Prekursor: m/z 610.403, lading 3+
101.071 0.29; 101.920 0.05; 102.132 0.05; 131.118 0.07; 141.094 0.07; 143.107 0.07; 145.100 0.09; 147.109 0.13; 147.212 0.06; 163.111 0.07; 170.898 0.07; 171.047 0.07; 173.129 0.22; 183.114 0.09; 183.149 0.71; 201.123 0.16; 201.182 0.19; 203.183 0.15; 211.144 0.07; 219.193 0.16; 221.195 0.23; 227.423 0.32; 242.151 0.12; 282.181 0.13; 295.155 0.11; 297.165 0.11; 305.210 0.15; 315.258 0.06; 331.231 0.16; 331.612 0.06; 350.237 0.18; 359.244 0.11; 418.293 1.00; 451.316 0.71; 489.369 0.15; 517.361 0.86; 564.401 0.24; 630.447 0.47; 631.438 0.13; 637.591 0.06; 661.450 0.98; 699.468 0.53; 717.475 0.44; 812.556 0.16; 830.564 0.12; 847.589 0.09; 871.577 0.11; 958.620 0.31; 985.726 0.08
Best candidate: [iTRAQ8plex]-LVLSLQPIPLK[iTRAQ8plex]
Estimated confidence: 99%
Other contenders: none
Mods: an iTRAQ 8-plex tag on the N-terminus and an iTRAQ 8-plex tag on K11; Formula: C73[13C]14H153N19[15N]2O20; Calculated monoisotopic mass: 1828.2011 Da; Precursor neutral mass: 1828.187 Da; Residues whose order the peaks leave open: P7-I8
Fragment assignments:
mz,ion
418.29,b1
661.45,y3
517.36,b2
183.15,PI-28 internal
451.32,y1
699.47,b4-18
630.45,b3
717.48,b4
958.62,b6
101.07,imm(Q)
564.40,y2
173.13,LS-28 internal
812.56,b5-18
331.23,y3^2
201.12,LS internal
489.37,a2
305.21,whole tag
242.15,LQ internal
830.56,b5
871.58,y5
183.11,LS-18 internal
211.14,PI internal

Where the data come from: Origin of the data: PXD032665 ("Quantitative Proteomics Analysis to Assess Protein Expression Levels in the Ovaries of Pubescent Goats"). Organism(s): Capra hircus. Sample details: strain: Anhui white goat; material: ovary; itraq mix: prepubertal and pubertal ovaries. The digestion used trypsin. The spectra were recorded on Q Exactive HF.